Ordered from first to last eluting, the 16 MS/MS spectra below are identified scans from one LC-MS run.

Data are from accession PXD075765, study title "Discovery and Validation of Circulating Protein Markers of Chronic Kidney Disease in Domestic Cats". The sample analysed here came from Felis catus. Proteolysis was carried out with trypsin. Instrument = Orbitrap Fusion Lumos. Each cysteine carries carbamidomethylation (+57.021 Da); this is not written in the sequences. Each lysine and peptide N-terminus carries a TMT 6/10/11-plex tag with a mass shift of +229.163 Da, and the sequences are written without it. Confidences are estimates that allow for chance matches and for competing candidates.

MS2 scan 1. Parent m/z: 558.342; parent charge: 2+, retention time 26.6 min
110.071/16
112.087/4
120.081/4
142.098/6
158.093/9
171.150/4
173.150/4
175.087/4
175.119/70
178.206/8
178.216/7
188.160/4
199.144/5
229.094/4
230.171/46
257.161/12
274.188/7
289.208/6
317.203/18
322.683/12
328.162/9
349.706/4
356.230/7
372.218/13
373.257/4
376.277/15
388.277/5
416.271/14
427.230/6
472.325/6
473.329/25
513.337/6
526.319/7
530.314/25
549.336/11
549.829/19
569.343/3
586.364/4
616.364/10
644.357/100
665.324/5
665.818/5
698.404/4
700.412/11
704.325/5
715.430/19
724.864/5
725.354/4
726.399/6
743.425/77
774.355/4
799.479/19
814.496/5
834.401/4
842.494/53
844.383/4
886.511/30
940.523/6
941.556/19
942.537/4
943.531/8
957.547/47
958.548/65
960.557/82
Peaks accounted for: 175.119 (y1+ +R), 274.188 (y2+ +V), 373.257 (y3+ +V), 472.325 (y4+ +V), 586.364 (y5+ +N), 700.412 (y6+ +N), 799.479 (y7+ +V), 317.203 (b1+ +S), 416.271 (b2+ +V), 530.314 (b3+ +N), 644.357 (b4+ +N), 743.425 (b5+ +V), 842.494 (b6+ +V), 941.556 (b7+ +V), 158.093 (y1-NH3+), 257.161 (y2-NH3+), 356.230 (y3-NH3+), 569.343 (y5-NH3+), 726.399 (b5-NH3+), 289.208 (a1+), 388.277 (a2+), 616.364 (a4+), 715.430 (a5+), 814.496 (a6+), 549.336 (prec-H2O++), 549.829 (prec-NH3++), 171.150 (int VV-CO), 199.144 (int VV), 229.094 (int NN), 328.162 (int VNN), 427.230 (int VNNV), 112.087 (imm. R-NH3), 230.171 (whole tag)
Proposed sequence: SVNNVVVR
Confidence in the match: firm
Alternatives: none
Modifications: only the fixed ones
Bond coverage: 7 of 7

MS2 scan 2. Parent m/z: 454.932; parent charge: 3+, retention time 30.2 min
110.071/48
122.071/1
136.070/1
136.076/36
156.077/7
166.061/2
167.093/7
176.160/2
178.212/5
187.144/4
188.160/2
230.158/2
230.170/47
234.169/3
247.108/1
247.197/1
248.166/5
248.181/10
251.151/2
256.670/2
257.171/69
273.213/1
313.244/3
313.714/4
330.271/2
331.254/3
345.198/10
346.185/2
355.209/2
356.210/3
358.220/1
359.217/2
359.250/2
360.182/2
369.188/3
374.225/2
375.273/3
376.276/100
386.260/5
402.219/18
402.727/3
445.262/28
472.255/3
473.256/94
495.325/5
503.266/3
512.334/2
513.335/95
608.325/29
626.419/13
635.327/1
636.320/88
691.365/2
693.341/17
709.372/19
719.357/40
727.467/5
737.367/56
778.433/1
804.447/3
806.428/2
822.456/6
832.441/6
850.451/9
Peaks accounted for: 376.276 (y1+ +K), 513.335 (y2+ +H), 257.171 (y2++), 626.419 (y3+ +I), 313.714 (y3++), 727.467 (y4+ +T), 345.198 (b1+ +D), 402.219 (b2+ +G), 473.256 (b3+ +A), 636.320 (b4+ +Y), 737.367 (b5+ +T), 850.451 (b6+ +I), 359.250 (y1-NH3+), 495.325 (y2-H2O+), 719.357 (b5-H2O+), 832.441 (b6-H2O+), 374.225 (a2+), 445.262 (a3+), 608.325 (a4+), 709.372 (a5+), 822.456 (a6+), 251.151 (int IH), 110.071 (imm. H), 136.076 (imm. Y), 230.170 (whole tag)
Proposed sequence: DGAYTIHK
Confidence in the match: firm
Alternatives: none
Modifications: only the fixed ones
Bond coverage: 7 of 7

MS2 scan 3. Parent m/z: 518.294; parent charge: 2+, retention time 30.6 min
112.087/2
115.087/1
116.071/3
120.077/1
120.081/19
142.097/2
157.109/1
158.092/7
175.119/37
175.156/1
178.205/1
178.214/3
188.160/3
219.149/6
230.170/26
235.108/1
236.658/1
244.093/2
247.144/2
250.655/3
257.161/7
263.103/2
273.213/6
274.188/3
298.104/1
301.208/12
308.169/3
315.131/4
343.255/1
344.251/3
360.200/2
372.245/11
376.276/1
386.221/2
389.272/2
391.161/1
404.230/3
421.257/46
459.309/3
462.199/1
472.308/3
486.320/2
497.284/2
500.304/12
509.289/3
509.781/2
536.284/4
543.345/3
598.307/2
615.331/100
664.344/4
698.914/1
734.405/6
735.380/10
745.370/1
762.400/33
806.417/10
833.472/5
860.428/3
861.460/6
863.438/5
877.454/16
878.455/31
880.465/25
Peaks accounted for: 175.119 (y1+ +R), 274.188 (y2+ +V), 421.257 (y3+ +F), 536.284 (y4+ +D), 664.344 (y5+ +Q), 735.380 (y6+ +A), 301.208 (b1+ +A), 372.245 (b2+ +A), 500.304 (b3+ +Q), 615.331 (b4+ +D), 762.400 (b5+ +F), 861.460 (b6+ +V), 157.109 (y1-H2O+), 158.092 (y1-NH3+), 257.161 (y2-NH3+), 404.230 (y3-NH3+), 598.307 (b4-NH3+), 745.370 (b5-NH3+), 273.213 (a1+), 344.251 (a2+), 472.308 (a3+), 734.405 (a5+), 833.472 (a6+), 509.289 (prec-H2O++), 509.781 (prec-NH3++), 219.149 (int FV-CO), 235.108 (int DF-CO), 244.093 (int QD), 247.144 (int FV), 263.103 (int DF), 315.131 (int AQD), 391.161 (int QDF), 462.199 (int AQDF), 112.087 (imm. R-NH3), 120.081 (imm. F), 230.170 (whole tag)
Proposed sequence: AAQDFVR
Confidence in the match: firm
Alternatives: none
Modifications: only the fixed ones
Bond coverage: 6 of 6

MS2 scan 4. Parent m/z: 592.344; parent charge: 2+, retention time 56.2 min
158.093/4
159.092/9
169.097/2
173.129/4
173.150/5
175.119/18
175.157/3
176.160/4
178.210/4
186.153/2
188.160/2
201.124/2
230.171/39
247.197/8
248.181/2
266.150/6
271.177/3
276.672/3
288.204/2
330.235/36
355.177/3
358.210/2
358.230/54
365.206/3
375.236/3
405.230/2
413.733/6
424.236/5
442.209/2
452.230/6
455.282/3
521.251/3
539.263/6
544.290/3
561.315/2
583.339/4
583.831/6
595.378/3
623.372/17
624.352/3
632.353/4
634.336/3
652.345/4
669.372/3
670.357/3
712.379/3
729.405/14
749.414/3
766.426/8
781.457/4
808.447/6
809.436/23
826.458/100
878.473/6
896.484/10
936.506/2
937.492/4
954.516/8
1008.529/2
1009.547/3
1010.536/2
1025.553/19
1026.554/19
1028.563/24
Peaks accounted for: 175.119 (y1+ +R), 288.204 (y2+ +I), 375.236 (y3+ +S), 561.315 (y4+ +W), 632.353 (y5+ +A), 729.405 (y6+ +P), 365.206 (y6++), 826.458 (y7+ +P), 413.733 (y7++), 358.230 (b1+ +Q), 455.282 (b2+ +P), 623.372 (b4+ +PA), 896.484 (b6+ +WS), 158.093 (y1-NH3+), 271.177 (y2-NH3+), 358.210 (y3-NH3+), 544.290 (y4-NH3+), 712.379 (y6-NH3+), 808.447 (y7-H2O+), 878.473 (b6-H2O+), 330.235 (a1+), 595.378 (a4+), 583.339 (prec-H2O++), 583.831 (prec-NH3++), 169.097 (int PA), 173.129 (int SI-CO), 201.124 (int SI), 266.150 (int PPA), 355.177 (int PAW), 442.209 (int PAWS), 452.230 (int PPAW), 539.263 (int PPAWS), 652.345 (int PPAWSI), 159.092 (imm. W), 230.171 (whole tag)
Proposed sequence: QPPAWSIR
Confidence in the match: firm
Alternatives: none
Modifications: only the fixed ones
Bond coverage: 7 of 7

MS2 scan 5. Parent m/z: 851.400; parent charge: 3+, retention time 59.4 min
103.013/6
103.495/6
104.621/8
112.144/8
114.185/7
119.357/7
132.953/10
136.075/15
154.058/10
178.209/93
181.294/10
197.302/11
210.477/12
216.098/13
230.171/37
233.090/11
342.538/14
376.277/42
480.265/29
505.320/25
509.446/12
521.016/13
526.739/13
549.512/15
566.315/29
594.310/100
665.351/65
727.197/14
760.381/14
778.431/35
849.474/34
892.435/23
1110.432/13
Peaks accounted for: 376.277 (y1+ +K), 505.320 (y2+ +E), 665.351 (y3+ +C), 778.431 (y4+ +I), 849.474 (y5+ +A), 480.265 (b2+ +YS), 594.310 (b3+ +N), 892.435 (b6+ +PSN), 760.381 (b5-H2O+), 566.315 (a3+), 216.098 (int SQ), 136.075 (imm. Y), 230.171 (whole tag)
Proposed sequence: YSNPSNCYSGESQAICEK
Confidence in the match: good
Alternatives: none
Modifications: only the fixed ones
Bond coverage: 8 of 17

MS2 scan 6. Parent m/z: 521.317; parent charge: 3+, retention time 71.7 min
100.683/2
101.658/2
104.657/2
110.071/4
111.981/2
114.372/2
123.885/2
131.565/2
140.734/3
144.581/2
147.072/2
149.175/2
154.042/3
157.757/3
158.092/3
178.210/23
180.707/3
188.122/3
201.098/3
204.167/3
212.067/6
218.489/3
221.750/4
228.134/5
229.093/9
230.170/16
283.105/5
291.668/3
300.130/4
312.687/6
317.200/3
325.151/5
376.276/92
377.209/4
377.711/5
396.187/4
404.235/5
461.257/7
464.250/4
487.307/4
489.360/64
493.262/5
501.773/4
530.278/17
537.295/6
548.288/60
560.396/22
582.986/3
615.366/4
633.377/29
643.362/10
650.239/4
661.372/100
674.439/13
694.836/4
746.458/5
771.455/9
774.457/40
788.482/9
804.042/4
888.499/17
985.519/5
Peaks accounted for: 376.276 (y1+ +K), 489.360 (y2+ +I), 560.396 (y3+ +A), 674.439 (y4+ +N), 788.482 (y5+ +N), 317.200 (b1+ +S), 404.235 (b2+ +S), 461.257 (b3+ +G), 548.288 (b4+ +S), 661.372 (b5+ +L), 774.457 (b6+ +L), 888.499 (b7+ +N), 771.455 (y5-NH3+), 530.278 (b4-H2O+), 643.362 (b5-H2O+), 985.519 (b8-NH3+), 633.377 (a5+), 746.458 (a6+), 201.098 (int NN-CO), 228.134 (int LN), 229.093 (int NN), 300.130 (int NNA), 230.170 (whole tag)
Proposed sequence: SSGSLLNNAIK
Confidence in the match: firm
Alternatives: none
Modifications: only the fixed ones
Bond coverage: 10 of 10

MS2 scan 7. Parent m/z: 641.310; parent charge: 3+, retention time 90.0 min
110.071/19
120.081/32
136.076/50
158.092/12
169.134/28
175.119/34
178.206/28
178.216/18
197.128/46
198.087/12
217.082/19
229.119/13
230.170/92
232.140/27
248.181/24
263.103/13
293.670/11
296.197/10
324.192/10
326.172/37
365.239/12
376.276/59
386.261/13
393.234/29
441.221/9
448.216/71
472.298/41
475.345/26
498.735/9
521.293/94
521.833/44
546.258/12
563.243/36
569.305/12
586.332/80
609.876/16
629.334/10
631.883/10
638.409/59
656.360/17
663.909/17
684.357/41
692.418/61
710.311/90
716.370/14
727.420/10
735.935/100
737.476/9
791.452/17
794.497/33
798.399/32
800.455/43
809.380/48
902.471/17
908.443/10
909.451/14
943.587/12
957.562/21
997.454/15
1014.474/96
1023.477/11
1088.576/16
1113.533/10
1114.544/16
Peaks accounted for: 175.119 (y1+ +R), 232.140 (y2+ +G), 448.216 (y4+ +SE), 563.243 (y5+ +D), 710.311 (y6+ +F), 809.380 (y7+ +V), 908.443 (y8+ +V), 1023.477 (y9+ +D), 393.234 (b1+ +Y), 521.293 (b2+ +Q), 684.357 (b3+ +Y), 798.399 (b4+ +N), 1014.474 (b6+ +TD), 1113.533 (b7+ +V), 158.092 (y1-NH3+), 997.454 (b6-NH3+), 365.239 (a1+), 656.360 (a3+), 120.081 (imm. F), 136.076 (imm. Y), 230.170 (whole tag)
Proposed sequence: YQYNTDVVFDSEGR
Confidence in the match: firm
Alternatives: none
Modifications: only the fixed ones
Bond coverage: 12 of 13

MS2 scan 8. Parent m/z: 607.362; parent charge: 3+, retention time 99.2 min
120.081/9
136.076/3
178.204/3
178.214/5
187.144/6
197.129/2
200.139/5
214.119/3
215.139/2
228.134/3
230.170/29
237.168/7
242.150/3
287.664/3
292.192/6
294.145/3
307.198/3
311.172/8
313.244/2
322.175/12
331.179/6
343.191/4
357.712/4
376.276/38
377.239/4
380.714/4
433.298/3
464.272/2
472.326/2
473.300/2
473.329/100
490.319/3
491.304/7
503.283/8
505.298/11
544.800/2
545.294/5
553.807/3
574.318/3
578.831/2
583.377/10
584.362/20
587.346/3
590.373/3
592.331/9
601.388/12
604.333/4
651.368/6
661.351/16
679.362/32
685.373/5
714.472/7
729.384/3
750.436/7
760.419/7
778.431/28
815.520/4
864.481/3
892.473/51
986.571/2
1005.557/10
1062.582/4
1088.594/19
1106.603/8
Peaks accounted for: 376.276 (y1+ +K), 473.329 (y2+ +P), 237.168 (y2++), 601.388 (y3+ +Q), 714.472 (y4+ +I), 815.520 (y5+ +T), 377.239 (b1+ +F), 505.298 (b2+ +Q), 592.331 (b3+ +S), 679.362 (b4+ +S), 778.431 (b5+ +V), 892.473 (b6+ +N), 1005.557 (b7+ +L), 1106.603 (b8+ +T), 583.377 (y3-H2O+), 584.362 (y3-NH3+), 574.318 (b3-H2O+), 661.351 (b4-H2O+), 760.419 (b5-H2O+), 1088.594 (b8-H2O+), 651.368 (a4+), 750.436 (a5+), 864.481 (a6+), 187.144 (int LT-CO), 197.129 (int LT-H2O), 200.139 (int NL-CO), 214.119 (int VN), 215.139 (int LT), 228.134 (int NL), 242.150 (int IQ), 120.081 (imm. F), 230.170 (whole tag)
Proposed sequence: FQSSVNLTIQPK
Confidence in the match: firm
Alternatives: none
Modifications: only the fixed ones
Bond coverage: 11 of 11

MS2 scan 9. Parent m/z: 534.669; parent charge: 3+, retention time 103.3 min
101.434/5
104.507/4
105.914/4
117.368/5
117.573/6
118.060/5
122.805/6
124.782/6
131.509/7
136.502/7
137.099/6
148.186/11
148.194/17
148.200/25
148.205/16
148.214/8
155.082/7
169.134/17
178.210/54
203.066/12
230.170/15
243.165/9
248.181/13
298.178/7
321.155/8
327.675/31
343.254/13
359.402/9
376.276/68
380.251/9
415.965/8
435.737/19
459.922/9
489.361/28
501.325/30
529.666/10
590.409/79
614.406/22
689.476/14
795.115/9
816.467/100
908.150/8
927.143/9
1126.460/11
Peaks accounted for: 376.276 (y1+ +K), 489.361 (y2+ +I), 590.409 (y3+ +T), 689.476 (y4+ +V), 343.254 (b1+ +L), 501.325 (b3+ +TG), 614.406 (b4+ +I), 816.467 (b6+ +SD), 203.066 (int SD), 298.178 (int PVT), 230.170 (whole tag)
Proposed sequence: LTGISDPVTIK
Confidence in the match: firm
Alternatives: none
Modifications: only the fixed ones
Bond coverage: 8 of 10

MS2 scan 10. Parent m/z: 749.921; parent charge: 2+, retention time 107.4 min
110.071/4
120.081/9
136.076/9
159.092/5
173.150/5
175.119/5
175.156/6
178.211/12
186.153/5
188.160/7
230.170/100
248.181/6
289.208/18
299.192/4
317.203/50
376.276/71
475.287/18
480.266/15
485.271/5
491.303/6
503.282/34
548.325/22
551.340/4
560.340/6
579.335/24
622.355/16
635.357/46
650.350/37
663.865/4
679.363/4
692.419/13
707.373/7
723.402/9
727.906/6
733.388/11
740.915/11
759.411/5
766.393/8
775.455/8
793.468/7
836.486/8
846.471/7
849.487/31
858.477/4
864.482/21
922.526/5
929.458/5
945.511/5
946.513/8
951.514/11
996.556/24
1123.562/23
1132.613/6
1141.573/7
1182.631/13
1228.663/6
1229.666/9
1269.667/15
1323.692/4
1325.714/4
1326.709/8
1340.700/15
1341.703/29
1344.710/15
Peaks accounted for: 376.276 (y1+ +K), 491.303 (y2+ +D), 548.325 (y3+ +G), 635.357 (y4+ +S), 849.487 (y6+ +TI), 996.556 (y7+ +F), 1182.631 (y8+ +W), 317.203 (b1+ +S), 503.282 (b2+ +W), 650.350 (b3+ +F), 864.482 (b5+ +TI), 951.514 (b6+ +S), 1123.562 (b8+ +GD), 485.271 (b2-H2O+), 733.388 (b4-H2O+), 846.471 (b5-H2O+), 289.208 (a1+), 475.287 (a2+), 622.355 (a3+), 836.486 (a5+), 740.915 (prec-H2O++), 120.081 (imm. F), 159.092 (imm. W), 230.170 (whole tag)
Proposed sequence: SWFTISGDK
Confidence in the match: firm
Alternatives: none
Modifications: only the fixed ones
Bond coverage: 7 of 8

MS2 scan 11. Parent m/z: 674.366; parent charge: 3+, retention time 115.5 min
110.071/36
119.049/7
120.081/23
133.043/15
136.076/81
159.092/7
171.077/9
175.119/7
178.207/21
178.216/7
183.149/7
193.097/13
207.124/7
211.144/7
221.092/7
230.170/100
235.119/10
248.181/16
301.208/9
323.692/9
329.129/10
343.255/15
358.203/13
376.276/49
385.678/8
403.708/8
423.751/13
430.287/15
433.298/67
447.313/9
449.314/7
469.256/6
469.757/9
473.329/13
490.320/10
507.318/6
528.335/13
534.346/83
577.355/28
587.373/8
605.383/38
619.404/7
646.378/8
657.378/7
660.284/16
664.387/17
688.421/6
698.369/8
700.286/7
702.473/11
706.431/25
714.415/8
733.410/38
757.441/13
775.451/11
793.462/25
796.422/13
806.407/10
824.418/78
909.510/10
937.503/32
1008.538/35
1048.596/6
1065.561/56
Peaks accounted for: 376.276 (y1+ +K), 433.298 (y2+ +G), 534.346 (y3+ +T), 605.383 (y4+ +A), 706.431 (y5+ +T), 793.462 (y6+ +S), 343.255 (b1+ +L), 430.287 (b2+ +S), 577.355 (b3+ +F), 664.387 (b4+ +S), 824.418 (b5+ +C), 937.503 (b6+ +L), 1008.538 (b7+ +A), 1065.561 (b8+ +G), 587.373 (y4-H2O+), 688.421 (y5-H2O+), 775.451 (y6-H2O+), 469.757 (y7-H2O++), 646.378 (b4-H2O+), 806.407 (b5-H2O+), 796.422 (a5+), 909.510 (a6+), 193.097 (int GY-CO), 221.092 (int GY), 120.081 (imm. F), 133.043 (imm. C(cam)), 136.076 (imm. Y), 230.170 (whole tag)
Proposed sequence: LSFSCLAGYSTATGK
Confidence in the match: firm
Alternatives: none
Modifications: only the fixed ones
Bond coverage: 14 of 14

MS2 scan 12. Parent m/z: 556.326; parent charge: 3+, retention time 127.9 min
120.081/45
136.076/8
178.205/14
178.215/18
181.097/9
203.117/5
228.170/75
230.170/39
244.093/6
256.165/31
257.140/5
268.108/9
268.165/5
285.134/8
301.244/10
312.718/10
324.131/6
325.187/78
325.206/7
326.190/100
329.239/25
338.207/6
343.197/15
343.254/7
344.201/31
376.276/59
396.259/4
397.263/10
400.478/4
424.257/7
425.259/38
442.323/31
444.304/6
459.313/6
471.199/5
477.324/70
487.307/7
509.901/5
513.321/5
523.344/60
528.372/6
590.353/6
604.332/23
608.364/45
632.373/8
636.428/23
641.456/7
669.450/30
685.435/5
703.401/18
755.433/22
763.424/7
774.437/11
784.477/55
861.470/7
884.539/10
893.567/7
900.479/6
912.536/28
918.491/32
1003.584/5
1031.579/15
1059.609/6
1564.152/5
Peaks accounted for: 376.276 (y1+ +K), 477.324 (y2+ +T), 608.364 (y3+ +M), 755.433 (y4+ +F), 329.239 (b1+ +V), 442.323 (b2+ +I), 669.450 (b4+ +NI), 784.477 (b5+ +D), 912.536 (b6+ +Q), 1059.609 (b7+ +F), 459.313 (y2-H2O+), 590.353 (y3-H2O+), 301.244 (a1+), 528.372 (a3+), 641.456 (a4+), 884.539 (a6+), 120.081 (imm. F), 230.170 (whole tag)
Proposed sequence: VINIDQFMTK
Confidence in the match: firm
Alternatives: none
Modifications: only the fixed ones
Bond coverage: 8 of 9

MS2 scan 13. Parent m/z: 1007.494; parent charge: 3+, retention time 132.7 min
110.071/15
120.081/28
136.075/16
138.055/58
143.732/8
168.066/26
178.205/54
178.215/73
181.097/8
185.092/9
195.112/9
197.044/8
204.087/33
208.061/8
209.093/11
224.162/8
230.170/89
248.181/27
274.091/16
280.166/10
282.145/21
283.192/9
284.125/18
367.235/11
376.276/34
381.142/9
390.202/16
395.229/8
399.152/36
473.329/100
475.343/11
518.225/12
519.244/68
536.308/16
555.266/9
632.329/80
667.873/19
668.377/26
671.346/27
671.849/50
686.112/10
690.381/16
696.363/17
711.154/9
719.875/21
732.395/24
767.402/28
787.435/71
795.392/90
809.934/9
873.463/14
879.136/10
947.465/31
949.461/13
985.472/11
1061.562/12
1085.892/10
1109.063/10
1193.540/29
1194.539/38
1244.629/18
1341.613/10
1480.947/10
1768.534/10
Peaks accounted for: 376.276 (y1+ +K), 473.329 (y2+ +P), 690.381 (y4+ +GC), 787.435 (y5+ +P), 947.465 (y6+ +C), 1244.629 (y9+ +PSI), 671.346 (y10++ +P), 719.875 (y11++ +P), 390.202 (b1+ +C), 519.244 (b2+ +E), 632.329 (b3+ +L), 795.392 (b4+ +Y), 949.461 (b6+ +PG), 1193.540 (b8+ +ED), 767.402 (a4+), 185.092 (int PS), 195.112 (int PP), 282.145 (int PPS), 284.125 (int PGE), 395.229 (int PPSI), 399.152 (int PGED), 120.081 (imm. F), 136.075 (imm. Y), 230.170 (whole tag), 1194.539 (b8+ isotope)
Proposed sequence: CELYPGEDFIEPPPSICPGCPK
Confidence in the match: firm
Alternatives: none
Modifications: only the fixed ones
Bond coverage: 14 of 21

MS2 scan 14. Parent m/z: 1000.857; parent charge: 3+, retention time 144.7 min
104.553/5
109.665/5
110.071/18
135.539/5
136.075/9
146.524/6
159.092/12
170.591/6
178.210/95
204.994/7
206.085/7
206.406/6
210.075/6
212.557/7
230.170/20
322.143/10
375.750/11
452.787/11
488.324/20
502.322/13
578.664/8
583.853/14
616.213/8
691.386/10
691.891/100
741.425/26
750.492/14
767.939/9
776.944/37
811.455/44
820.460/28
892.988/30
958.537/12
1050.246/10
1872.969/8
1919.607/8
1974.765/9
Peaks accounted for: 750.492 (b2+ +YK), 375.750 (b2++), 452.787 (b4++ +PG), 502.322 (b5++ +V), 583.853 (b6++ +Y), 691.891 (b8++ +TD), 741.425 (b9++ +V), 776.944 (b10++ +A), 820.460 (b11++ +S), 958.537 (b13++ +YL), 767.939 (b10-H2O++), 811.455 (b11-H2O++), 892.988 (b12-H2O++), 322.143 (int ASY), 110.071 (imm. H), 136.075 (imm. Y), 159.092 (imm. W), 230.170 (whole tag)
Proposed sequence: YKPGVYTDVASYLAWIQEHTNS
Confidence in the match: good
Alternatives: none
Modifications: only the fixed ones
Bond coverage: 9 of 21

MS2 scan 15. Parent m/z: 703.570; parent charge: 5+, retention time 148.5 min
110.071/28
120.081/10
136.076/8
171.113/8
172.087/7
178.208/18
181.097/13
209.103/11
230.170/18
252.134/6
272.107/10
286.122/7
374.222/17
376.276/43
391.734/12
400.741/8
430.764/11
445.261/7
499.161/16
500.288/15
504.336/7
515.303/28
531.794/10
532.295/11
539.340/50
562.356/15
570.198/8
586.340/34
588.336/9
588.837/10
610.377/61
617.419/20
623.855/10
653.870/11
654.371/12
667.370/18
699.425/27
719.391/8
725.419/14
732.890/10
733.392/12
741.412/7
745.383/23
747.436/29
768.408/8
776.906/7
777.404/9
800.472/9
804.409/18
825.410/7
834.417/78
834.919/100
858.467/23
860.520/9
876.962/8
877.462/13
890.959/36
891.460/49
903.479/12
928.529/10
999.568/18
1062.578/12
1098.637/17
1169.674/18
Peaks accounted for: 376.276 (y1+ +K), 539.340 (y2+ +Y), 610.377 (y3+ +A), 747.436 (y4+ +H), 374.222 (y4++), 860.520 (y5+ +L), 430.764 (y5++), 1062.578 (y7+ +SD), 531.794 (y7++), 588.336 (y8++ +L), 623.855 (y9++ +A), 667.370 (y10++ +S), 732.890 (y11++ +M), 768.408 (y12++ +A), 515.303 (b3+ +VAD), 586.340 (b4+ +A), 699.425 (b5+ +L), 800.472 (b6+ +T), 928.529 (b7+ +Q), 999.568 (b8+ +A), 1098.637 (b9+ +V), 1169.674 (b10+ +A), 653.870 (b11++ +H), 719.391 (b12++ +M), 776.906 (b13++ +D), 834.417 (b14++ +D), 890.959 (b15++ +L), 825.410 (b14-H2O++), 171.113 (int AV), 209.103 (int AH), 499.161 (int HMDD), 110.071 (imm. H), 136.076 (imm. Y), 230.170 (whole tag), 532.295 (y7++ isotope), 588.837 (y8++ isotope), 654.371 (b11++ isotope), 733.392 (y11++ isotope), 777.404 (b13++ isotope), 834.919 (b14++ isotope), 891.460 (b15++ isotope)
Proposed sequence: VADALTQAVAHMDDLPTAMSALSDLHAYK
Confidence in the match: firm
Alternatives: none
Modifications: only the fixed ones
Bond coverage: 24 of 28

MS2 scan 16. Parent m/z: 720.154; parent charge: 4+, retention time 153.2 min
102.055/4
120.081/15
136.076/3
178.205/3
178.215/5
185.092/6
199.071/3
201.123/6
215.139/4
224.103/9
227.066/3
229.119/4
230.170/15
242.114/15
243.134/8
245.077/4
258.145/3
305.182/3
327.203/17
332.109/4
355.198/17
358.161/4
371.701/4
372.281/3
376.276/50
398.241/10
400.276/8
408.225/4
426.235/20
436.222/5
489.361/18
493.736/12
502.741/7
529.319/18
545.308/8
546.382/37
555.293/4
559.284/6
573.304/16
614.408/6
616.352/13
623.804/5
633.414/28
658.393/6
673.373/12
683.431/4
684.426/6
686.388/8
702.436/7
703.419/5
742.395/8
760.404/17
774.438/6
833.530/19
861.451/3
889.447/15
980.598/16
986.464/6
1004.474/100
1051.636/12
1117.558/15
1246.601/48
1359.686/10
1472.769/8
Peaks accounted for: 376.276 (y1+ +K), 489.361 (y2+ +L), 546.382 (y3+ +G), 633.414 (y4+ +S), 833.530 (y6+ +IS), 980.598 (y7+ +F), 1051.636 (y8+ +A), 703.419 (y12++), 400.276 (b2+ +GI), 529.319 (b3+ +E), 616.352 (b4+ +S), 673.373 (b5+ +G), 760.404 (b6+ +S), 889.447 (b7+ +E), 1004.474 (b8+ +D), 1117.558 (b9+ +L), 1246.601 (b10+ +E), 1359.686 (b11+ +I), 1472.769 (b12+ +L), 702.436 (y5-H2O+), 742.395 (b6-H2O+), 986.464 (b8-H2O+), 372.281 (a2+), 861.451 (a7+), 185.092 (int PS), 201.123 (int IS), 215.139 (int IE-CO), 224.103 (int PSG-H2O), 227.066 (int ED-H2O), 229.119 (int DL), 242.114 (int PSG), 243.134 (int IE), 245.077 (int ED), 258.145 (int SGL), 332.109 (int SED), 355.198 (int LPSG), 358.161 (int EDL), 426.235 (int PSGLA), 573.304 (int PSGLAF), 102.055 (imm. E), 120.081 (imm. F), 230.170 (whole tag)
Proposed sequence: GIESGSEDLEILPSGLAFISSGLK
Confidence in the match: firm
Alternatives: none
Modifications: only the fixed ones
Bond coverage: 18 of 23